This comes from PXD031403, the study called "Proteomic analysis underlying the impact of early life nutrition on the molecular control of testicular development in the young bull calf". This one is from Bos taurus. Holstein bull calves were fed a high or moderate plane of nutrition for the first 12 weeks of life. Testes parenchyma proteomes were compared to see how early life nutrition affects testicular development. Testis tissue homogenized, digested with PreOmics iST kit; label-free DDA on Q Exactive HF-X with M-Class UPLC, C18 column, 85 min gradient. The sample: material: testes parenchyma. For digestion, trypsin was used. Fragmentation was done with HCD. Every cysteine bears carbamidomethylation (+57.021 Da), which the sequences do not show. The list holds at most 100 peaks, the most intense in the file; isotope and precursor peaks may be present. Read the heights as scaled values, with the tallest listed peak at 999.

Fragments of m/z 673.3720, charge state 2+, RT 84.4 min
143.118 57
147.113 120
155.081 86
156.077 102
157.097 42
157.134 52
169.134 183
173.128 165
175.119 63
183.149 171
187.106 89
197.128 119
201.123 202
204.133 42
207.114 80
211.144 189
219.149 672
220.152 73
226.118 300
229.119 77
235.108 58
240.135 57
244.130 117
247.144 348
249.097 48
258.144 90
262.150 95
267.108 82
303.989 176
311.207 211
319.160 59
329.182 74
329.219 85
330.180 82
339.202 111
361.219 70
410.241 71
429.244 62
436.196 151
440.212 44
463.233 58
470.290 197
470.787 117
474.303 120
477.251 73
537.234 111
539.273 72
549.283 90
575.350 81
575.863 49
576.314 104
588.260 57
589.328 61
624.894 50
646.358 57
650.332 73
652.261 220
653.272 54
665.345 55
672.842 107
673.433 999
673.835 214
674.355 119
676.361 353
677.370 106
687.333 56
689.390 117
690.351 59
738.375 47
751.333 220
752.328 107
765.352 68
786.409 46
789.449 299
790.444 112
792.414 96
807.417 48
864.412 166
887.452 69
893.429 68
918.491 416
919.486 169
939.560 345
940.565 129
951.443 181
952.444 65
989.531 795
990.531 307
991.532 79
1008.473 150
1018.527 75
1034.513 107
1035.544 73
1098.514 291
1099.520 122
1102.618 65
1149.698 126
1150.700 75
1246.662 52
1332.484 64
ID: VGSIAELSDLVSR
Reliability: 99%
Modifications: none
Theoretical neutral mass: 1344.7249 Da
Precursor mass error: +3.4 ppm
Matched intensity: 27%
Bonds covered: 12 of 12
Observed mass: 1344.729 Da
Residues whose order the peaks leave open: none
Peak assignments: b2+ 157.10, y1+ 175.12, b3-H2O+ 226.12, int(GSI-H2O) 240.14, b3+ 244.13, int(GSI) 258.14, y2+ 262.15, int(GSIA) 329.18, b4-H2O+ 339.20, y3+ 361.22, b5-H2O+ 410.24, y4+ 474.30, y5+ 589.33, y6+ 676.36, y6+ isotope 677.37, y7+ 789.45, y8+ 918.49, y9+ 989.53, y9+ isotope 990.53, y9+ 2nd isotope 991.53, y10+ 1102.62, y12+ 1246.66